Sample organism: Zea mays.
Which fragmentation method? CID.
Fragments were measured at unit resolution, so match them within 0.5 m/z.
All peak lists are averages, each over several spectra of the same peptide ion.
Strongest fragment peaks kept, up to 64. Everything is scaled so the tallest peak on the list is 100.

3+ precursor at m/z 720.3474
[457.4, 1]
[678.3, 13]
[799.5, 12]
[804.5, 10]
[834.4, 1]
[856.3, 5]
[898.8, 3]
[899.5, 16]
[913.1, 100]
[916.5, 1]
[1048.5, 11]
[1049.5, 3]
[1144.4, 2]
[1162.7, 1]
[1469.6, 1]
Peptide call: (tmt)-YYGGNDVIDEIENLC(cam)R, about even
Fragment assignments:
[457.4, 1] unassigned
[678.3, 13] b10^2+
[799.5, 12] b12^2+
[804.5, 10] y6
[834.4, 1] unassigned
[856.3, 5] b13^2+
[898.8, 3] unassigned
[899.5, 16] b6
[913.1, 100] b14^2+
[916.5, 1] unassigned
[1048.5, 11] y8
[1049.5, 3] y8 M+1
[1144.4, 2] y9-NH3
[1162.7, 1] unassigned
[1469.6, 1] unassigned